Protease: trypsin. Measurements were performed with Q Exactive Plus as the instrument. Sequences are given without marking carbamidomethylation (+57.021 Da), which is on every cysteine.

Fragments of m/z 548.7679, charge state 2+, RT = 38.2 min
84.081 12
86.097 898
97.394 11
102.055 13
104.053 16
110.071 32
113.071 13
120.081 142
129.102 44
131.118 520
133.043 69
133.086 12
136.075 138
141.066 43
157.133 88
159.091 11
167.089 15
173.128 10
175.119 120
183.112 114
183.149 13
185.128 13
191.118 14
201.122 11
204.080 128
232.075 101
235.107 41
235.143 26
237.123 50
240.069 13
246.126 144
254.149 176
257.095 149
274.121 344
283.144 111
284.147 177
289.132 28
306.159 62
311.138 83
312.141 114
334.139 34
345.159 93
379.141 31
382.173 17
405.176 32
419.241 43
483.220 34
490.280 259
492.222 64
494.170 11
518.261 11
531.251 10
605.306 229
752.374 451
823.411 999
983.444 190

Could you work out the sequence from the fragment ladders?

The precursor m/z of 548.7679 at charge 2+ translates to a neutral mass of 1095.521 Da.

Reading the y ions from the C-terminus, with water plus a proton (19.018) as the start:
y1 175.119: +156.101 = R
y2 306.159: +131.040 = M
y3 419.241: +113.082 = L/I
y4 490.280: +71.039 = A
y5 605.306: +115.026 = D
y6 752.374: +147.068 = F
y7 823.411: +71.037 = A
y8 983.444: +160.033 = C(+57.02)
Going from the last y ion to the whole peptide (MH+): 113.08 = L/I

b ladder, starting at 1.007 for a proton, read from the N-terminus:
b2 274.121: +273.114 = a mass that would fit C(+57.02) + L/I, or S + W
b3 345.159: +71.038 = A
b4 492.222: +147.063 = F

This spectrum was matched to LCAFDAIMR, which has a computed mass of 1095.521 Da. The steps do not tell L from I, so the letters chosen there are not shown by the ladders.

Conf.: 99%
Interpreted peaks:
ion	m/z
immonium L/I	86.097
immonium M	104.053
immonium F	120.081
immonium C(cam)	133.043
int. AI-CO	157.133
y1	175.119
int. AI	185.128
int. CA-CO	204.080
int. CA	232.075
a2	246.126
b2	274.121
y2-NH3	289.132
y2	306.159
int. AFD	334.139
b3	345.159
int. CAF	379.141
int. AFDA	405.176
y3	419.241
y8-H2O++	483.220
y4	490.280
b4	492.222
int. CAFD	494.170
y5	605.306
y6	752.374
y7	823.411
y8	983.444